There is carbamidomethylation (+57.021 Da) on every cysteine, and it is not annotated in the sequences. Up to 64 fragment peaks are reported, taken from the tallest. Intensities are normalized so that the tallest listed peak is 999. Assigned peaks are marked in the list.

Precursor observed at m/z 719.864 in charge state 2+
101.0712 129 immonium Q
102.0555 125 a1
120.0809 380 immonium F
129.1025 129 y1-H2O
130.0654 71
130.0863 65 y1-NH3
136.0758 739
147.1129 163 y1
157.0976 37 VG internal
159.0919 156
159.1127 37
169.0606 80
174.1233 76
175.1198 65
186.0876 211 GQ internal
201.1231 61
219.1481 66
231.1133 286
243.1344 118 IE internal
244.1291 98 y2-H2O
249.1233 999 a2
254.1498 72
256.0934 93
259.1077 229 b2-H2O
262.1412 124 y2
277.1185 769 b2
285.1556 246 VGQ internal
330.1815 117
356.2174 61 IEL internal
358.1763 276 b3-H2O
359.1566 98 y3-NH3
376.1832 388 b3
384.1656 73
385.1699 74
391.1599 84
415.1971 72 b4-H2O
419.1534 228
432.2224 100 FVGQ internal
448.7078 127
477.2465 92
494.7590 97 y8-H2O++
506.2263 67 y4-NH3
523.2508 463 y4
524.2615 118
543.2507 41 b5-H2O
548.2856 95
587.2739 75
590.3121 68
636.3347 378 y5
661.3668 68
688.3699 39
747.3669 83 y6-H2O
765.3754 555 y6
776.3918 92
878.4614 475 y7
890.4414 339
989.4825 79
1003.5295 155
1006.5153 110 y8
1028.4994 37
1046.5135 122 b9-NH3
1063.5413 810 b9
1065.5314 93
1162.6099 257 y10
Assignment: EFVGQIELFNDK
Confidence in the match: very high
Formula: C66H99N15O21
Calculated monoisotopic mass: 1437.7140 Da
Measured neutral mass: 1437.713 Da
Order not shown by the fragments: E1-F2

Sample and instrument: Organism: Homo sapiens. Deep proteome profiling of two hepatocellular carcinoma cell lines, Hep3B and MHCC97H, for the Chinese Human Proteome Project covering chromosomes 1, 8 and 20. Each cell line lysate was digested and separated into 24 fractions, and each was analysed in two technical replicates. The sample: run type: fraction series; strain: Hep3B; material: cells; health: hepatocellular carcinoma; method: Q Exactive, data-dependent LC-MS/MS; fraction: fraction 5. Precursor fragmentation: HCD.